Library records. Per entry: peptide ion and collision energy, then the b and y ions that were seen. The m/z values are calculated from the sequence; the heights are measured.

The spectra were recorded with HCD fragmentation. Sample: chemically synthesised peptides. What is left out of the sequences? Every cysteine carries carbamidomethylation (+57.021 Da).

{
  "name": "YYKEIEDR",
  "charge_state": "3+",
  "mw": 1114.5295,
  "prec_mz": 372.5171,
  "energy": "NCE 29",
  "mz_values": [175.12, 290.15, 395.21, 419.19, 476.74, 532.27, 584.27, 661.32, 789.41],
  "intensity_values": [38, 40, 31, 37, 15, 40, 11, 100, 12],
  "ann": ["y1", "y2", "y6^2+", "y3", "y7^2+", "y4", "b4", "y5", "y6"]
}

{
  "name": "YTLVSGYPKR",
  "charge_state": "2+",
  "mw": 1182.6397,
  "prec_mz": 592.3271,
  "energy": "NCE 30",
  "mz_values": [175.12, 265.12, 354.20, 378.20, 400.27, 403.73, 460.27, 477.27, 510.80, 563.33, 564.30, 620.35, 707.38, 806.45, 919.54, 1020.58],
  "intensity_values": [29, 26, 7, 10, 13, 9, 19, 4, 11, 3, 2, 29, 100, 51, 37, 4],
  "ann": ["y1", "b2", "y6^2+", "b3", "y3", "y7^2+", "y8^2+", "b4", "y9^2+", "y4", "b5", "y5", "y6", "y7", "y8", "y9"]
}

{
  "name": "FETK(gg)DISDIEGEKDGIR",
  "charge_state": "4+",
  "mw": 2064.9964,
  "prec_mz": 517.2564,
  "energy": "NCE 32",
  "mz_values": [175.12, 277.12, 294.68, 345.22, 368.17, 378.17, 387.71, 452.23, 460.25, 508.77, 563.62, 566.29, 588.35, 597.30, 609.80, 620.30, 666.34, 717.39, 723.86, 735.33, 774.41, 844.93, 848.41, 903.45, 1016.54, 1131.56, 1218.60],
  "intensity_values": [8, 27, 3, 25, 3, 2, 18, 19, 15, 34, 3, 33, 13, 11, 100, 2, 15, 5, 27, 14, 46, 2, 2, 32, 6, 3, 5],
  "ann": ["y1", "b2", "y5^2+", "y3", "b5^2+", "b3", "y7^2+", "y8^2+", "y4", "y9^2+", "y14^3+", "y10^2+", "y5", "y15^3+", "y11^2+", "b4", "y12^2+", "y6", "y13^2+", "b5", "y7", "y14^2+", "b6", "y8", "y9", "y10", "y11"]
}

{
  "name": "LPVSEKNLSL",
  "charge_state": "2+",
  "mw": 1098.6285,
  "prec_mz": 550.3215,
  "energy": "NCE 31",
  "mz_values": [132.10, 211.14, 219.13, 310.21, 332.22, 384.72, 397.24, 446.26, 484.77, 493.78, 526.29, 574.36, 654.38, 703.40, 768.43, 790.43, 881.51, 889.50, 968.54, 986.55],
  "intensity_values": [15, 38, 31, 8, 1, 7, 3, 2, 17, 100, 5, 12, 5, 9, 21, 73, 8, 35, 5, 16],
  "ann": ["y1", "b2", "y2", "b3", "y3", "b7^2+", "b4", "y4", "b9^2+", "y9^2+", "b5", "y5", "b6", "y6", "b7", "y7", "b8", "y8", "b9", "y9"]
}

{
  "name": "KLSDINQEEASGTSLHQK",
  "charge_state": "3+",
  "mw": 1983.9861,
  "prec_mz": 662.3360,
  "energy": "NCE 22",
  "mz_values": [147.11, 242.19, 275.17, 329.22, 336.19, 357.20, 385.71, 400.22, 412.23, 429.23, 444.25, 464.74, 525.31, 529.26, 557.33, 564.78, 593.79, 608.30, 612.35, 636.81, 657.82, 671.37, 687.33, 713.39, 714.84, 730.85, 770.42, 799.43, 828.89, 855.92, 857.45, 872.41, 919.95, 928.48, 928.95, 1057.52, 1128.55, 1186.57, 1215.59],
  "intensity_values": [14, 21, 41, 7, 7, 7, 24, 10, 28, 62, 17, 76, 14, 100, 24, 52, 10, 34, 31, 7, 7, 17, 17, 31, 17, 3, 76, 28, 7, 52, 86, 83, 24, 76, 90, 52, 17, 7, 7],
  "ann": ["y1", "b2", "y2", "b3", "b6^2+", "y6^2+", "y7^2+", "b7^2+", "y3", "y8^2+", "b4", "b8^2+", "y4", "b9^2+", "b5", "b10^2+", "y11^2+", "b11^2+", "y5", "b12^2+", "y12^2+", "b6", "b13^2+", "y6", "y13^2+", "b14^2+", "y7", "b7", "y15^2+", "b16^2+", "y8", "y16^2+", "b17^2+", "y9", "y17^2+", "b9", "b10", "y11", "b11"]
}

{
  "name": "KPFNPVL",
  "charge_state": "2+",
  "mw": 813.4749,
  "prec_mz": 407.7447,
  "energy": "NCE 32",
  "mz_values": [132.10, 226.15, 244.14, 373.22, 487.27, 584.32, 683.39],
  "intensity_values": [13, 2, 1, 4, 100, 13, 7],
  "ann": ["y1", "b2", "b4^2+", "b3", "b4", "b5", "b6"]
}

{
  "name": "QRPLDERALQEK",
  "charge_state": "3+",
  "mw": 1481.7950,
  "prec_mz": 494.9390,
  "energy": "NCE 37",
  "mz_values": [147.11, 259.15, 276.16, 285.17, 372.72, 404.21, 437.24, 448.24, 483.76, 494.76, 517.30, 540.30, 551.30, 588.34, 599.82, 604.33, 610.33, 668.85, 739.37, 988.51, 1101.59],
  "intensity_values": [37, 2, 8, 23, 8, 2, 69, 18, 15, 7, 4, 33, 3, 5, 7, 31, 100, 19, 4, 2, 1],
  "ann": ["y1", "y4^2+", "y2", "b2", "y6^2+", "y3", "y7^2+", "b7^2+", "b8^2+", "y8^2+", "y4", "b9^2+", "y9^2+", "y5", "y10^2+", "b10^2+", "b5", "b11^2+", "b6", "y8", "y9"]
}

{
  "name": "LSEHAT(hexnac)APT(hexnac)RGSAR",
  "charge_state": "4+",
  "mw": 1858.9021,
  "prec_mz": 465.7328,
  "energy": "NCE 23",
  "mz_values": [201.12, 467.22, 474.25, 509.77, 510.92, 538.26, 582.95],
  "intensity_values": [21, 44, 100, 39, 9, 56, 61],
  "ann": ["b2", "b4", "y7^2+", "y8^2+", "y11^3+", "b5", "y13^3+"]
}

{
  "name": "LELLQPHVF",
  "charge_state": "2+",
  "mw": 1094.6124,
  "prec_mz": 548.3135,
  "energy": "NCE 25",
  "mz_values": [166.09, 243.13, 265.15, 314.17, 356.22, 370.71, 402.21, 416.24, 427.25, 465.77, 469.30, 491.77, 499.27, 597.36, 627.32, 740.41, 831.47, 853.49, 982.54],
  "intensity_values": [12, 100, 2, 1, 45, 1, 12, 3, 13, 4, 12, 2, 80, 10, 32, 41, 3, 92, 18],
  "ann": ["y1", "b2", "y2", "y5^2+", "b3", "y6^2+", "y3", "b7^2+", "y7^2+", "b8^2+", "b4", "y8^2+", "y4", "b5", "y5", "y6", "b7", "y7", "y8"]
}

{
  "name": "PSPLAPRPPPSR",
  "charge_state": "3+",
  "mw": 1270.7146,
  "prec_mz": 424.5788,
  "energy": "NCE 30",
  "mz_values": [175.12, 185.09, 395.23, 403.74, 439.25, 495.80, 544.32, 553.31, 587.84, 913.53],
  "intensity_values": [5, 10, 2, 6, 19, 20, 100, 7, 47, 1],
  "ann": ["y1", "b2", "b4", "y7^2+", "y8^2+", "y9^2+", "y10^2+", "y5", "y11^2+", "b9"]
}